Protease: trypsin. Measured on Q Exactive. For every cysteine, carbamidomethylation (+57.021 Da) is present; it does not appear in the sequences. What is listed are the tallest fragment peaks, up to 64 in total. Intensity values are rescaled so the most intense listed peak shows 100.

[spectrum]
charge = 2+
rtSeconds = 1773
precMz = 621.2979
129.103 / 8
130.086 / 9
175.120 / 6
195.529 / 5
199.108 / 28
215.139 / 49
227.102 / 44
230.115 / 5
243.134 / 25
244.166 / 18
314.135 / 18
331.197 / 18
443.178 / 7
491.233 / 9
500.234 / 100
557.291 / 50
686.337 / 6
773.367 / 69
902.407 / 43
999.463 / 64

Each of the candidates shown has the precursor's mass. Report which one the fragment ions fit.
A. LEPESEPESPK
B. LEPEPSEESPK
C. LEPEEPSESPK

A, namely LEPESEPESPK. Matched ions (b and y): 9 for A, 7 for B and 7 for C.

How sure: confident, 99%
What each peak is:
ion	m/z
y2	244.166
y3	331.197
y5	557.291
y6	686.337
y7	773.367
y8	902.407
y9	999.463
y9^2	500.234
b2	243.134
y1-H2O	129.103
y1-NH3	130.086
y9-H2O^2	491.233
a2	215.139
int. EP-CO	199.108
int. EP	227.102
int. PES	314.135
int. EPES	443.178